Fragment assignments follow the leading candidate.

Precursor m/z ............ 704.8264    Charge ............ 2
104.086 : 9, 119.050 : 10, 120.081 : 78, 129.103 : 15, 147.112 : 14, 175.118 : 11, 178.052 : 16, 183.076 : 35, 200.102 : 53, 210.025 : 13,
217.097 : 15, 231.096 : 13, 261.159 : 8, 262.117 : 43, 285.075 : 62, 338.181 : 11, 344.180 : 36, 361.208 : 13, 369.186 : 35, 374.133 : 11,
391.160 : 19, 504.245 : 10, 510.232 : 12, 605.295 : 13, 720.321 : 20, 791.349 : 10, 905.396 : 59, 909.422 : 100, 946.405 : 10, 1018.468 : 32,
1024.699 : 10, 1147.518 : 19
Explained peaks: 175.118: y1 +R, 605.295: y5, 720.321: y6 +D, 791.349: y7 +A, 262.117: b2 +FN, 391.160: b3 +E, 504.245: b4 +L, 905.396: b8, 1147.518: b10 +NQ, 374.133: b3-17, 120.081: imm(F)
Peptide call: FNELNADTNQSR [99%]
Formula: C57H89N19O23; Theoretical neutral mass: 1407.6379 Da; Precursor error: +0.3 ppm; Share of listed intensity explained: 36%; Bond coverage: 9 of 11; Source protein: NF-X1-type zinc finger-containing protein (DDB_G0278761, Q54XT3); Location: 405-416; Measured neutral mass: 1407.638 Da; Order not fixed by the main ion series: F1-N2, N9-Q10

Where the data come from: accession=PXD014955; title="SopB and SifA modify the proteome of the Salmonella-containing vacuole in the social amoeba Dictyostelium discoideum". The study covers Dictyostelium discoideum and Salmonella enterica subsp. enterica serovar Typhimurium str. 14028S. Recorded for this sample: fraction: gel slice 2. Digested with trypsin. Fragment spectra were generated by HCD and measured on Q Exactive.